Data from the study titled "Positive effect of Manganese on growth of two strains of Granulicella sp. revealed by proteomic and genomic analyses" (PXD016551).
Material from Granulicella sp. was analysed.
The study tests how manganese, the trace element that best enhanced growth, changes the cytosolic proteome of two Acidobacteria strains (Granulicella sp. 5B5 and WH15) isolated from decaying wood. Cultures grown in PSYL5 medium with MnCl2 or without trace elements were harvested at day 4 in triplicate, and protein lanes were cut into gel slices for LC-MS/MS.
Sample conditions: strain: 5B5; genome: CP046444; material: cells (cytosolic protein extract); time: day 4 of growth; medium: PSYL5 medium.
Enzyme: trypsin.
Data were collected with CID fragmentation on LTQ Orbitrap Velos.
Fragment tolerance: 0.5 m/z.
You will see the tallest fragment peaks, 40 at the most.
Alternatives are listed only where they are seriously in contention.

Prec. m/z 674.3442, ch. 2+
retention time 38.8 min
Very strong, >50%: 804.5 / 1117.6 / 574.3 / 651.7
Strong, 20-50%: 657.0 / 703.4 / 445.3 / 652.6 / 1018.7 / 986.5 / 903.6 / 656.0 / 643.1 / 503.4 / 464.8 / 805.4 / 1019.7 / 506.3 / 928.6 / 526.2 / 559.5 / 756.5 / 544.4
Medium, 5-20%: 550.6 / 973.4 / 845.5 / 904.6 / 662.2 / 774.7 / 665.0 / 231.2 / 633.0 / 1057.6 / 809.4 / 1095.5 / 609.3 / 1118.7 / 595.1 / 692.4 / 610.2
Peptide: TEVDVTEAQLSR, secure
Modifications: none; Chemical formula: C55H94N16O23; Matched intensity: 56%; Bonds covered: 8 of 11; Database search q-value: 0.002; Measured neutral mass: 1346.674 Da
Interpreted peaks: b2 231.2; b4 445.3; y4 503.4; b5-H2O 526.2; b5 544.4; y10++ 559.5; y5 574.3; y6 703.4; b7-H2O 756.5; y7 804.5; y7 isotope 805.4; b8 845.5; y8 903.6; y8 isotope 904.6; b9 973.4; y9 1018.7; y9 isotope 1019.7; y10 1117.6; y10 isotope 1118.7